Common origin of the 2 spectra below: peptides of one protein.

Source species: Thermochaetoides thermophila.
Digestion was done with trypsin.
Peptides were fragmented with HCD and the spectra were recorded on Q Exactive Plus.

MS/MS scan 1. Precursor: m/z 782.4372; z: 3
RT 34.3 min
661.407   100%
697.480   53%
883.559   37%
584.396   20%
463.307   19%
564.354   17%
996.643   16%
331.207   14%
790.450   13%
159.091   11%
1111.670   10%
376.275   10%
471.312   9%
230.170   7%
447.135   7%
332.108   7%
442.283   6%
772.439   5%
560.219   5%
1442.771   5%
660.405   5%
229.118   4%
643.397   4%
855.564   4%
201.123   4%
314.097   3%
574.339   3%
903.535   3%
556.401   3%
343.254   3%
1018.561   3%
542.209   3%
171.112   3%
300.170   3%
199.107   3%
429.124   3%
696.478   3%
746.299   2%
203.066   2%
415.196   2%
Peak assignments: y(4) (661.407), b(4) (697.480), b(5) (883.559), b(3) (584.396), y(2) (463.307), y(3) (564.354), b(6) (996.643), y(4)²⁺ (331.207), y(5) (790.450), imm W (159.091), b(7) (1111.670), y(1) (376.275), b(2) (471.312), cleaved tag (230.170), int DSED (447.135), int DSE (332.108), y(5)-H2O (772.439), b(10) (1442.771), int ID (229.118), y(4)-H2O (643.397), a(5) (855.564), int ID-CO (201.123), int DSE-H2O (314.097), y(6) (903.535), a(3) (556.401), b(1) (343.254), y(7) (1018.561), int PT-CO (171.112), int LW (300.170), int PT (199.107), int DS (203.066), int WID (415.196)
Proposed peptide: [TMT6plex]-LQILWIDSEDLEPTSK[TMT6plex] [0.99]

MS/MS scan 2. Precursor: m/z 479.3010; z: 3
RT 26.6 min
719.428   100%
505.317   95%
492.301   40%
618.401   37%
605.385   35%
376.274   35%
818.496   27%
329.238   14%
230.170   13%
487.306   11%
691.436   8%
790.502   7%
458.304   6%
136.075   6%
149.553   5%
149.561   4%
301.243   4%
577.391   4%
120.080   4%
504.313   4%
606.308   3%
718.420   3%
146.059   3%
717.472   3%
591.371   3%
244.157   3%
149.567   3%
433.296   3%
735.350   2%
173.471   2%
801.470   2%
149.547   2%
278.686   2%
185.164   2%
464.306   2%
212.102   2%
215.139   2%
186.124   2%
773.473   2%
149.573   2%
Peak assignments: b(4) (719.428), y(2) (505.317), b(2) (492.301), y(3) (618.401), b(3) (605.385), y(1) (376.274), b(5) (818.496), b(1) (329.238), cleaved tag (230.170), y(2)-H2O (487.306), a(4) (691.436), a(5) (790.502), imm Y (136.075), a(1) (301.243), a(3) (577.391), y(4) (717.472), y(2)-H2O²⁺ (244.157), b(5)-NH3 (801.470), a(2) (464.306)
Proposed peptide: [TMT6plex]-VYLNVIEK[TMT6plex] [0.99]

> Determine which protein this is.
CTP synthase (CTHT_0000390, G0RXU2, Chaetomium thermophilum).

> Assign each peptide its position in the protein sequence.
VYLNVIEK (93-100), LQILWIDSEDLEPTSK (335-350).

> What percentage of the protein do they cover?
They cover 4% of the protein, 24 of its 580 residues.